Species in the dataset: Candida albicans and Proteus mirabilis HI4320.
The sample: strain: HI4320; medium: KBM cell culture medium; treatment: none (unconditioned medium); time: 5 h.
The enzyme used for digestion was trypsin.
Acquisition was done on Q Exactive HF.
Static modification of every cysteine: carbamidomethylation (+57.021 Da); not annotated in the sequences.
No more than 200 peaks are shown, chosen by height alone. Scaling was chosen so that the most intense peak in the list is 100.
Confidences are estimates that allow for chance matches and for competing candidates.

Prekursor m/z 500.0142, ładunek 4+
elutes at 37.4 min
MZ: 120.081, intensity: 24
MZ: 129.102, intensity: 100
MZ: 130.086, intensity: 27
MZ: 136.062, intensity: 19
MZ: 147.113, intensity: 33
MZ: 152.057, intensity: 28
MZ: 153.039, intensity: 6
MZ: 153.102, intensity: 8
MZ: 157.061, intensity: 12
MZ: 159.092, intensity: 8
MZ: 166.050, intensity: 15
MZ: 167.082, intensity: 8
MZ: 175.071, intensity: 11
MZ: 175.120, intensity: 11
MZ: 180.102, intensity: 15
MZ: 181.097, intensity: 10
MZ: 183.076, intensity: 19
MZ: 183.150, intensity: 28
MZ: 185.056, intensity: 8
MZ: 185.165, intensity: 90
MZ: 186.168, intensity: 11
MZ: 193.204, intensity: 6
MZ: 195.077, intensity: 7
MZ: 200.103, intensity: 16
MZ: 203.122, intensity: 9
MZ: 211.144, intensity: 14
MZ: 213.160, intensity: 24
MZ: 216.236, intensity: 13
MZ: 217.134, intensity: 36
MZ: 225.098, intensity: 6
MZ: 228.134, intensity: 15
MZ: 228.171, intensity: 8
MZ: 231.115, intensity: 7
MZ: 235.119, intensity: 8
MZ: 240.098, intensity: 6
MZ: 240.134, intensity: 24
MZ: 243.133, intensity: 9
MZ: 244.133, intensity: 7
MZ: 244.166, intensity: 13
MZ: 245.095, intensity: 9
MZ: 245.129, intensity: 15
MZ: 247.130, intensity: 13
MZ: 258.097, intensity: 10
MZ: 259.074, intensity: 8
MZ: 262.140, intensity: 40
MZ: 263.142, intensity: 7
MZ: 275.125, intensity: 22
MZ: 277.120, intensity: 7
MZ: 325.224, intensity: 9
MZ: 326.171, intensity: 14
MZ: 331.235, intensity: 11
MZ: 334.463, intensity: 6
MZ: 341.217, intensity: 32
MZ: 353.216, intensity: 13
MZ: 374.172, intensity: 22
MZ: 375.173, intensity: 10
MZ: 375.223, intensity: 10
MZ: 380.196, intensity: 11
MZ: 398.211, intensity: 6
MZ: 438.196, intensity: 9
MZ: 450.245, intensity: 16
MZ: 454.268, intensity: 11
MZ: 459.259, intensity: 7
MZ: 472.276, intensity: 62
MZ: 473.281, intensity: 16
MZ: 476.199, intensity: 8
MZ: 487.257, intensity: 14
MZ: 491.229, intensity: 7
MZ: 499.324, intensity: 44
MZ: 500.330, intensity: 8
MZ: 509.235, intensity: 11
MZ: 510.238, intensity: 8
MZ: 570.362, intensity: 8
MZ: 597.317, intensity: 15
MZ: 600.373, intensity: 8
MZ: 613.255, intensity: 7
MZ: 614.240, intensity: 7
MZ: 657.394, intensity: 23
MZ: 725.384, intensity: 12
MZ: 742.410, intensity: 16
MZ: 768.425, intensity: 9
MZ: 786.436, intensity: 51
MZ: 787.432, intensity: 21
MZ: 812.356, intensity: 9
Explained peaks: y(1) +K = 147.11 | y(2) +D = 262.14 | y(3) +I = 375.22 | y(4) +P = 472.28 | y(5) +K = 600.37 | b(2) +AQ = 200.10 | b(7) = 812.36 | y(1)-18 = 129.10 | y(1)-17 = 130.09 | y(2)-18 = 244.13 | y(4)-18 = 454.27 | y(6)-18(2+) = 341.22 | b(2)-17 = 183.08 | internal VKP = 325.22 | internal PID = 326.17 | internal PFE = 374.17 | internal NSHH = 476.20 | internal PFEI = 487.26 | internal HHHP = 509.24 | imm(F) = 120.08 | y(2) isotope = 263.14 | internal PFE isotope = 375.17 | y(4) isotope = 473.28 | internal HHHP isotope = 510.24
Assignment: AQNSHHHPFEIVKPIDK
Posterior probability: 90%
PTMs: none; Chemical formula: C90H137N27O25; Precursor error: -0.1 ppm; Matched intensity: 37%; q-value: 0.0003; Source protein: Type VI secretion system tube protein Hcp (PMI2812, B4EZ52); Residues: 51-67; Taxon: Proteus mirabilis; Measured neutral mass: 1996.028 Da